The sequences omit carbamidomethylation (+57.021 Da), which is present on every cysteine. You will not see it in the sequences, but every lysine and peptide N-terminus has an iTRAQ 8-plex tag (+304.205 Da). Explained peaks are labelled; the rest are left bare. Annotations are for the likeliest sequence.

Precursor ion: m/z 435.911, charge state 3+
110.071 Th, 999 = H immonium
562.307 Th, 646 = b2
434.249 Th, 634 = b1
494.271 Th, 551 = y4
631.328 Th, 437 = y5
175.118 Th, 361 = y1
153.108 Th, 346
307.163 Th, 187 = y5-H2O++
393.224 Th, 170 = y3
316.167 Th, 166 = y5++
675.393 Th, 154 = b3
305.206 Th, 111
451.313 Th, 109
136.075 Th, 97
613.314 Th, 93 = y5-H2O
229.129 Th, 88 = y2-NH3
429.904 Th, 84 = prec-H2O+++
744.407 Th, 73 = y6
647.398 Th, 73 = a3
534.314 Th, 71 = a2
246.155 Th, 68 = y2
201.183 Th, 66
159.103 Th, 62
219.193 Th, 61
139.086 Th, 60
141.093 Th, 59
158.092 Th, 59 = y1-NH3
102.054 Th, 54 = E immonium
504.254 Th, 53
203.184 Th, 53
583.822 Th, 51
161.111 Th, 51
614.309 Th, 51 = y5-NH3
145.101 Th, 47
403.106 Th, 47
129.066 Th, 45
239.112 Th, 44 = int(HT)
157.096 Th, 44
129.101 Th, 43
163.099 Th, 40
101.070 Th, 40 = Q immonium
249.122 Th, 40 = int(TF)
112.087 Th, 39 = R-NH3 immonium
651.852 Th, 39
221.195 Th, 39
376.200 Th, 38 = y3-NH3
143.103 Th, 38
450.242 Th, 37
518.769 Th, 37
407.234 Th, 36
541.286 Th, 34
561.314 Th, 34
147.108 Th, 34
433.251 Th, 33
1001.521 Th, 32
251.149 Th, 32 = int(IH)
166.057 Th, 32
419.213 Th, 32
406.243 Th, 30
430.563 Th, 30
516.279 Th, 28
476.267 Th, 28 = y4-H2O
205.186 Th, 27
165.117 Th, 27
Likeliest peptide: EQIHTFAR [0.99]
Chemical formula: C51[13C]7H92N17[15N]O16; Monoisotopic mass: 1304.7144 Da; Matched intensity: 72%; Backbone bonds with an ion: 7 of 7; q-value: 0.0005; Observed mass: 1304.711 Da; Residues the ladder does not order: none

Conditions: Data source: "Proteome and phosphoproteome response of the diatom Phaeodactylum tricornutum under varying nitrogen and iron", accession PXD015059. The material is from Phaeodactylum tricornutum. Enzyme used for proteolysis: trypsin. These spectra were measured on LTQ Orbitrap Velos.